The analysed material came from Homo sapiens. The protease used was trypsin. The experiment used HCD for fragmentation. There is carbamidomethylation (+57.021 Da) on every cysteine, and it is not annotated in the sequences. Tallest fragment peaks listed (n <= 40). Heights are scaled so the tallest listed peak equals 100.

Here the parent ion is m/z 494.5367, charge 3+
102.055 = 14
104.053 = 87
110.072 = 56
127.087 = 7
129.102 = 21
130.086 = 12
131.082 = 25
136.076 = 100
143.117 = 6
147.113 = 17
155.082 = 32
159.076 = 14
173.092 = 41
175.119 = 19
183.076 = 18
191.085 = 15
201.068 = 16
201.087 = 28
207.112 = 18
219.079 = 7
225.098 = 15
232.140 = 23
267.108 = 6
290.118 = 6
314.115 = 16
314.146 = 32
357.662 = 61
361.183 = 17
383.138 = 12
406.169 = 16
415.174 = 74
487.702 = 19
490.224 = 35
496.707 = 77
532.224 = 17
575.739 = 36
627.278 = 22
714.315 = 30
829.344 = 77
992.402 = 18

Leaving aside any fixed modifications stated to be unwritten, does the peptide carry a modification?
Yes, namely deamidation on N7.

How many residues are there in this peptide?
13 residues long.

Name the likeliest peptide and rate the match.
EAMSAYN[Deamidated]SHEEGR
Chance of being right: 99%
Alternative assignments: nothing close

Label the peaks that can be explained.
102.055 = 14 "a1"
104.053 = 87 "immonium M"
110.072 = 56 "immonium H"
127.087 = 7 "?"
129.102 = 21 "?"
130.086 = 12 "?"
131.082 = 25 "internal SA-CO"
136.076 = 100 "immonium Y"
143.117 = 6 "?"
147.113 = 17 "?"
155.082 = 32 "?"
159.076 = 14 "internal SA"
173.092 = 41 "a2"
175.119 = 19 "y1"
183.076 = 18 "b2-H2O"
191.085 = 15 "internal MS-CO"
201.068 = 16 "internal MS-H2O"
201.087 = 28 "b2"
207.112 = 18 "?"
219.079 = 7 "internal MS"
225.098 = 15 "internal SH"
232.140 = 23 "y2"
267.108 = 6 "internal HE"
290.118 = 6 "internal AMS"
314.115 = 16 "b3-H2O"
314.146 = 32 "y5^2+"
357.662 = 61 "y6^2+"
361.183 = 17 "y3"
383.138 = 12 "?"
406.169 = 16 "y7-H2O^2+"
415.174 = 74 "y7^2+"
487.702 = 19 "y8-H2O^2+"
490.224 = 35 "y4"
496.707 = 77 "y8^2+"
532.224 = 17 "y9^2+"
575.739 = 36 "y10^2+"
627.278 = 22 "y5"
714.315 = 30 "y6"
829.344 = 77 "y7"
992.402 = 18 "y8"

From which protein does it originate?
Glycogen debranching enzyme (AGL, P35573), residues 579 to 591.

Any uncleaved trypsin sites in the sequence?
None present.